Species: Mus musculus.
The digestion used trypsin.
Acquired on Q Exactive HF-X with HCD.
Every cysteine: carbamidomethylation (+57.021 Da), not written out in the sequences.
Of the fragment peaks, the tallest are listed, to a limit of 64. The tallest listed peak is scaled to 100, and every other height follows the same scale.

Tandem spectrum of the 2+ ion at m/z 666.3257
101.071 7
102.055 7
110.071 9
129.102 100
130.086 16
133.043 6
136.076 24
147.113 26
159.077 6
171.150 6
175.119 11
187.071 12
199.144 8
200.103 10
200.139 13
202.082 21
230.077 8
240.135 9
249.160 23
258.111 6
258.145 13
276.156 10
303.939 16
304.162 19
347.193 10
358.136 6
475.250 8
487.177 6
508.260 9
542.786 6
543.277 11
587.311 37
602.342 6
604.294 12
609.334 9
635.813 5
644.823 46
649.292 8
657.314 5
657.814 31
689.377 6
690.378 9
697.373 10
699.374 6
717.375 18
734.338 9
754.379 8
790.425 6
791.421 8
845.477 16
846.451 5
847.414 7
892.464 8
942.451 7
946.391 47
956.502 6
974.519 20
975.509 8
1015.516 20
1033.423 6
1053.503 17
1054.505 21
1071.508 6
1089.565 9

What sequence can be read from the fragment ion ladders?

The precursor ion at m/z 666.3257 carries charge 2+, so its neutral mass is 1330.637 Da.

Series: y; read from: C-terminus; start: water plus a proton (19.018):
y1 147.113: +128.095 = K
y2 276.156: +129.043 = E
y3 347.193: +71.037 = A
y4 475.250: +128.057 = Q
y5 604.294: +129.044 = E
y6 717.375: +113.081 = L/I
y7 845.477: +128.102 = K
y8 974.519: +129.042 = E
Taking the last y ion from MH+ leaves 357.13 = a gap, left open

b series, N-terminal residue first, counted from a proton (1.007):
b2 230.077: +229.070 = a gap that fits D + N (order open)
b3 358.136: +128.059 = Q
b4 487.177: +129.041 = E

Partial sequence: [gap 229.070]QEKLEQAEK. Read L as L or I.

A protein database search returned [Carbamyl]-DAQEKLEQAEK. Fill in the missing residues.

229.070: [Carbamyl]-DA, 229.070 by calculation
Total: 1330.636 Da calculated, 1330.637 Da from the precursor.

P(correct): 90%
Explained peaks: 101.071 [imm. Q] | 102.055 [imm. E] | 129.102 [y1-H2O] | 130.086 [y1-NH3] | 147.113 [y1] | 202.082 [a2] | 230.077 [b2] | 258.145 [y2-H2O] | 276.156 [y2] | 347.193 [y3] | 358.136 [b3] | 475.250 [y4] | 487.177 [b4] | 542.786 [y9-H2O^2] | 543.277 [y9-NH3^2] | 587.311 [y10^2] | 604.294 [y5] | 657.314 [prec-H2O^2] | 657.814 [prec-NH3^2] | 699.374 [y6-H2O] | 717.375 [y6] | 845.477 [y7] | 956.502 [y8-H2O] | 974.519 [y8]